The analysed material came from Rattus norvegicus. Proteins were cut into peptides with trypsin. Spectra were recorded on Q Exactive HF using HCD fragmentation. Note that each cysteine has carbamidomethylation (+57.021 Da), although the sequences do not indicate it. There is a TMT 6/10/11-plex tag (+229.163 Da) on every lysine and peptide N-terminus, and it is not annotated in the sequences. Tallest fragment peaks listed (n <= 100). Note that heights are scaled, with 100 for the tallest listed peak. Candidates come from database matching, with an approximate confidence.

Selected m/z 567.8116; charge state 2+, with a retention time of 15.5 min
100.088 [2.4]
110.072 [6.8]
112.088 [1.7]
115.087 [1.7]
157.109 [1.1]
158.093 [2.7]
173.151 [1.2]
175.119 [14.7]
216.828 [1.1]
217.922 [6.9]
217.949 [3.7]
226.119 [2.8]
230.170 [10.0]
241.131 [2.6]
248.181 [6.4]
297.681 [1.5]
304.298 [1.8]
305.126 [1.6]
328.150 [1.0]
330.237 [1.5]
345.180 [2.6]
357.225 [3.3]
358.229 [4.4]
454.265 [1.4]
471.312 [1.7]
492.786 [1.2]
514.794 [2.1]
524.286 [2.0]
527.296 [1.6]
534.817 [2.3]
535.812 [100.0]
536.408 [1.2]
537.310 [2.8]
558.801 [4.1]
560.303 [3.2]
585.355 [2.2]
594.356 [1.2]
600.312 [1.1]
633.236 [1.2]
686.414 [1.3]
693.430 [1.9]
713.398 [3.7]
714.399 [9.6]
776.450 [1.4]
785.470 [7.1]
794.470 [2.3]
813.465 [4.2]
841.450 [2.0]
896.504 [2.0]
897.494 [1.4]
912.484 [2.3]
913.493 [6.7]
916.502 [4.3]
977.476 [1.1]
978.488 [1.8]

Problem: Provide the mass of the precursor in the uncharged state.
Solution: Neutral mass: 1133.609 Da; formula: (m/z − 1.00728) × 2.

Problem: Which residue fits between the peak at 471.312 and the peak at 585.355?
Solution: Gap: 114.043 | Match: asparagine (N) | Residue mass: 114.043

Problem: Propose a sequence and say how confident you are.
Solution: QINEVM(ox)R (99%)

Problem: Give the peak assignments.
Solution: 112.088 [imm(R-NH3)], 157.109 [y(1)-H2O], 158.093 [y(1)-NH3], 175.119 [y(1)], 230.170 [whole tag], 305.126 [y(2)-NH3], 330.237 [a(1)], 357.225 [y(3)-CH4SO], 358.229 [b(1)], 471.312 [b(2)], 535.812 [precursor-CH4SO++], 558.801 [precursor-H2O++], 585.355 [b(3)], 600.312 [y(5)-CH4SO], 713.398 [y(6)-CH4SO], 714.399 [b(4)], 785.470 [a(5)], 813.465 [b(5)], 896.504 [b(6)-CH4SO]

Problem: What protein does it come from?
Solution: Amyloid beta precursor like protein 1 (Aplp1, A6J9X4), residues 328 to 334.

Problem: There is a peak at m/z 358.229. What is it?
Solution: Ion: b(1). m/z: 358.229. Corresponds to the first residue (Q), charge 1+.

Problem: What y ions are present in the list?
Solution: y1.

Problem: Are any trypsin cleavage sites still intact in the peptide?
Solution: There are none.